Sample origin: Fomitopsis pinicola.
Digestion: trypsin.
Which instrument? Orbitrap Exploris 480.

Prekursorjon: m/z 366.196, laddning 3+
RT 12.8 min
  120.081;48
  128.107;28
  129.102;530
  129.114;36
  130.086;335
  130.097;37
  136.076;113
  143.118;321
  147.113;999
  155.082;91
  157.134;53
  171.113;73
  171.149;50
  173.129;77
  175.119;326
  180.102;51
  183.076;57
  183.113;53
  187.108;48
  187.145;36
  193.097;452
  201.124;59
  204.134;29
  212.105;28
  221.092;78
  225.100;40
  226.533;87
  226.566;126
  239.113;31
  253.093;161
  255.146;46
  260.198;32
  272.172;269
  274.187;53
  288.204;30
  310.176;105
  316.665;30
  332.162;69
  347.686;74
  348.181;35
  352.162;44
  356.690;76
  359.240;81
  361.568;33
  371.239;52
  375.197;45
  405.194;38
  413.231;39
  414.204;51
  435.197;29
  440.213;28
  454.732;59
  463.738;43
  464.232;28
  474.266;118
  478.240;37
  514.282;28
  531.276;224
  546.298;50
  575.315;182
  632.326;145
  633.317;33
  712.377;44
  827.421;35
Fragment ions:
175.119: y(1) +R
375.197: y(3) +AE
474.266: y(4) +V
575.315: y(5) +T
712.377: y(6) +H
356.690: y(6)++
414.204: y(7)++ +D
463.738: y(8)++ +V
171.113: b(2) +AV
347.686: y(6)-H2O++
348.181: y(6)-NH3++
405.194: y(7)-H2O++
454.732: y(8)-H2O++
143.118: a(2)
352.162: internal VDH
129.114: imm(R)
Sequence: AVVDHTVAER [99%]
Molecular formula: C46H77N15O16
Intensity explained: 23%
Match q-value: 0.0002
Neutral mass: 1095.566 Da
Residues the ladder does not order: A1-V2, A8-E9